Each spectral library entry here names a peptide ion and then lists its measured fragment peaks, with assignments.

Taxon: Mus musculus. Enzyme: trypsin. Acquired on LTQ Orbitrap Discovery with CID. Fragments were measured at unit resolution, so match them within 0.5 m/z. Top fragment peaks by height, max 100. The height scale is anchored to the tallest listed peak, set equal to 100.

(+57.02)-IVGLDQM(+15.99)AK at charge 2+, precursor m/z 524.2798
197.20	1	?
202.13	2	?
242.19	23	a2
243.40	2	?
260.89	2	?
262.24	1	?
270.05	14	b2
271.01	2	?
324.42	2	?
327.21	9	b3
375.19	3	?
399.45	2	?
430.17	3	?
440.35	4	b4
446.19	2	?
447.38	2	?
449.60	2	?
459.14	1	?
460.23	1	?
469.15	2	?
473.73	2	?
477.07	3	?
479.30	2	?
481.18	4	?
481.79	3	?
485.75	2	?
487.20	5	?
488.43	4	?
489.50	1	?
490.25	2	?
492.44	5	?
493.15	6	y4
494.47	4	?
497.31	16	?
498.04	3	?
499.24	2	?
500.37	3	?
501.67	9	?
502.56	6	?
503.69	4	?
505.40	3	?
506.24	8	?
507.17	3	?
508.89	8	?
509.84	3	?
512.24	3	?
513.17	7	?
514.70	11	?
515.59	28	precursor-H2O 2+
516.39	3	?
517.69	3	?
518.88	3	?
542.45	1	?
543.30	2	?
544.17	2	?
547.86	2	?
549.46	1	?
554.10	1	?
555.26	4	b5
560.66	1	?
561.41	2	?
562.50	2	?
566.10	3	?
587.18	2	?
590.93	3	?
594.66	1	?
600.01	1	?
608.31	15	y5
609.25	4	y5 iso1
617.00	1	?
626.41	2	?
641.62	3	?
643.42	1	?
655.36	1	?
659.84	1	?
662.51	3	?
665.15	1	?
680.74	1	?
682.69	1	?
683.61	3	?
704.38	1	?
718.59	1	?
721.45	11	y6
722.21	4	?
723.59	1	?
728.32	1	?
733.51	2	?
749.65	1	?
761.54	1	?
770.55	1	?
778.38	100	y7
779.47	30	y7 iso1
787.70	3	?
830.53	1	?
839.45	1	?
848.64	1	?
877.15	2	?
878.33	1	?
887.23	1	?
901.45	1	?
How sure: highly likely

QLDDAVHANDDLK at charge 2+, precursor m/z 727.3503
260.30	3	y2
375.44	2	y3
491.88	2	?
549.38	1	?
625.32	1	b6-NH3
675.13	2	?
692.16	5	?
708.49	2	?
709.67	10	?
710.61	4	?
718.37	63	precursor-H2O 2+
719.02	100	?
812.45	5	y7
911.50	1	?
982.56	2	?
1062.47	2	b10-NH3
1079.44	1	?
1176.59	2	b11-H2O
1177.52	7	b11-NH3
1178.57	1	b11-NH3 iso1
1194.40	3	b11
1290.63	1	b12-NH3
How sure: almost certain

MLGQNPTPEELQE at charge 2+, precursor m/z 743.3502
244.04	14	?
255.16	18	?
258.17	21	?
259.19	18	?
272.30	25	?
276.25	14	?
298.31	20	?
311.10	26	?
328.25	27	?
329.21	17	?
337.87	20	?
356.16	36	?
367.06	25	?
389.21	26	y3
390.11	15	?
401.14	15	?
416.41	14	?
425.25	14	?
430.24	26	b4
441.25	15	?
446.30	16	?
464.96	16	?
469.48	18	?
480.34	15	?
499.31	30	?
515.61	16	?
518.09	26	y4
527.44	22	?
529.31	24	?
540.25	15	?
544.24	87	b5
545.35	17	b5 iso1
549.46	27	?
552.17	20	?
557.28	22	?
573.77	16	?
579.24	26	?
596.69	19	?
597.34	65	?
598.31	25	?
605.87	76	?
609.33	15	?
610.41	19	?
612.33	16	?
616.48	43	?
627.29	29	?
628.36	42	?
629.34	17	?
630.26	15	?
634.42	13	?
641.19	30	b6
643.35	25	?
652.41	15	?
653.14	13	?
654.07	14	?
655.49	14	?
656.46	13	?
660.76	47	?
661.41	15	?
662.27	15	?
663.28	16	?
664.45	21	?
667.66	29	?
669.84	95	?
670.50	42	?
671.57	15	?
679.64	14	?
680.48	14	?
681.53	20	?
682.46	23	?
684.67	35	?
690.28	14	?
692.40	13	?
697.29	19	?
698.35	38	?
699.43	29	?
700.40	58	?
701.46	13	?
703.96	14	?
706.33	47	?
707.38	88	?
708.32	81	?
709.34	27	?
711.50	24	?
712.48	14	?
715.61	14	?
795.45	32	?
924.48	24	?
942.46	100	y8
943.45	27	y8 iso1
967.98	33	?
968.59	18	?
1056.44	49	y9
1057.52	16	y9 iso1
1080.85	15	?
1097.47	67	b10
1098.46	25	b10 iso1
1210.55	88	b11
1211.50	42	b11 iso1
1338.61	37	b12
How sure: almost certain

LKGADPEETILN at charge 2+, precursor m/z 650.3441
186.16	5	?
242.30	4	b2
246.18	15	y2
249.19	6	?
277.26	9	?
294.25	10	?
356.26	5	?
382.34	4	?
405.24	18	?
406.29	5	?
423.29	16	?
424.32	3	?
460.35	3	y4
462.44	6	?
471.31	5	?
485.33	60	b5
486.52	5	b5 iso1
493.62	10	?
502.58	40	?
503.43	6	?
505.30	10	?
506.31	6	?
511.28	11	?
511.98	5	?
513.89	13	?
518.80	20	?
527.82	28	b10 2+
528.55	4	?
533.35	5	?
534.38	6	?
535.24	4	?
550.80	5	?
551.43	19	?
552.33	12	?
553.52	4	?
562.06	7	?
570.33	27	?
572.32	3	y5-NH3
575.32	20	?
576.19	6	?
581.42	4	?
584.37	84	b11 2+
585.06	10	?
586.93	6	?
589.54	4	?
593.29	4	?
597.25	4	?
598.41	8	?
599.26	5	?
600.58	4	?
609.74	5	?
613.70	5	?
614.41	4	?
615.23	5	?
616.36	10	?
617.37	11	?
618.59	4	?
623.05	13	?
624.11	5	?
664.54	28	?
665.44	11	?
683.36	10	?
711.50	17	b7
729.44	6	?
730.29	7	?
738.47	4	?
747.48	8	?
792.41	15	?
793.40	7	?
798.48	7	y7-NH3
815.35	59	y7
816.47	5	y7 iso1
840.40	24	b8
841.52	4	b8 iso1
858.27	7	?
875.36	6	?
876.44	5	?
893.53	22	?
894.58	15	?
895.64	3	?
923.43	6	b9-H2O
926.24	6	?
941.55	18	b9
986.48	5	?
987.53	4	?
1003.62	6	?
1004.54	14	?
1005.50	10	?
1021.43	18	?
1022.51	15	?
1023.60	4	?
1036.69	8	b10-H2O
1039.56	4	?
1054.52	100	b10
1055.63	13	b10 iso1
1058.38	10	y10
1151.38	6	?
1152.39	4	?
1167.55	62	b11
1168.56	14	b11 iso1
How sure: almost certain